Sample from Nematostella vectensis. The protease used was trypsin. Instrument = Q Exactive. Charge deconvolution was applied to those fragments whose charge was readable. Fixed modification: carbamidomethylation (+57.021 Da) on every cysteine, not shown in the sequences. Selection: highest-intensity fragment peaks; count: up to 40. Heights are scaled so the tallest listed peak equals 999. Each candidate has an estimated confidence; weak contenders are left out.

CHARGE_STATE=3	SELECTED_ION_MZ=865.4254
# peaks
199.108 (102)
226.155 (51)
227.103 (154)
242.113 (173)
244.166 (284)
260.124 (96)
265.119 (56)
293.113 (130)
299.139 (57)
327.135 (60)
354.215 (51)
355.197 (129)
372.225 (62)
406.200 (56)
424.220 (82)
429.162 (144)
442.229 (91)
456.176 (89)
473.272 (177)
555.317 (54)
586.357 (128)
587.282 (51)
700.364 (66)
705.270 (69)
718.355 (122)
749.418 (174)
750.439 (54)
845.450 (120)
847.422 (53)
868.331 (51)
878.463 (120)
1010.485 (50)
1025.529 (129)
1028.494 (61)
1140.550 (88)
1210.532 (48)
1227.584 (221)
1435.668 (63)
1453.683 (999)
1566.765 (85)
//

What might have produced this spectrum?
STAISLYYELPESDFEYITQPK - 99%

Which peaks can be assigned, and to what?
| m/z | ion |
|---|---|
| 199.108 | int. PE-CO |
| 226.155 | y2-H2O |
| 227.103 | int. PE |
| 242.113 | b3-H2O |
| 244.166 | y2 |
| 260.124 | b3 |
| 265.119 | int. YE-CO |
| 293.113 | int. YE |
| 299.139 | int. YY-CO |
| 327.135 | int. YY |
| 354.215 | y3-H2O |
| 355.197 | b4-H2O |
| 372.225 | y3 |
| 406.200 | int. YEL |
| 429.162 | int. PESD |
| 442.229 | b5-H2O |
| 456.176 | int. YYE |
| 473.272 | y4 |
| 555.317 | b6-H2O |
| 586.357 | y5 |
| 705.270 | int. PESDFE |
| 749.418 | y6 |
| 878.463 | y7 |
| 1010.485 | b9-H2O |
| 1025.529 | y8 |
| 1028.494 | b9 |
| 1140.550 | y9 |
| 1227.584 | y10 |
| 1435.668 | y12-H2O |
| 1453.683 | y12 |
| 1566.765 | y13 |

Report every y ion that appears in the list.
y2, y3, y4, y5, y6, y7, y8, y9, y10, y12 and y13.

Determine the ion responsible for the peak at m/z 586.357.
The ion y5 accounts for m/z 586.357: the last 5 residues (ITQPK), charge 1+.